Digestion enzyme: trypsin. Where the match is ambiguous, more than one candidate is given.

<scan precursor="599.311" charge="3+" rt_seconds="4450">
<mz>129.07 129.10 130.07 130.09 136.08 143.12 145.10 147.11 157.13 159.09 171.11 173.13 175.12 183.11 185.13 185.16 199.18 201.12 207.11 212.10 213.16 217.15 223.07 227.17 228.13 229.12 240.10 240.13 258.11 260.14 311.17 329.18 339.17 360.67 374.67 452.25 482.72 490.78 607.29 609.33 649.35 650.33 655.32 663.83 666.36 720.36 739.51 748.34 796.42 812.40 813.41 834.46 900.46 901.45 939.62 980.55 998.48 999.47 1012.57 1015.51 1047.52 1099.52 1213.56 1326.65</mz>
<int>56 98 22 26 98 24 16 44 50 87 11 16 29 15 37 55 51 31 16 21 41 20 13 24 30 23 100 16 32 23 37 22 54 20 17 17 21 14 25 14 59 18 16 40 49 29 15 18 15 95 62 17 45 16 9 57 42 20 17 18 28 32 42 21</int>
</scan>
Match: EQVIINTWYGGEMKK 90%
Theoretical neutral mass: 1794.8975 Da
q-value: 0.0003
Precursor neutral mass: 1794.911 Da
Annotated peaks: 240.10 b2-H2O+, 129.10 y1-H2O+, 136.08 immonium Y, 812.40 y7+, 159.09 immonium W, 339.17 b3-H2O+, 147.11 y1+, 998.48 y8+, 1213.56 y10+, 663.83 y11++, 258.11 b2+, 1099.52 y9+, 130.09 y1-NH3+, 607.29 y10++, 329.18 a3+, 1326.65 y11+, 452.25 b4-H2O+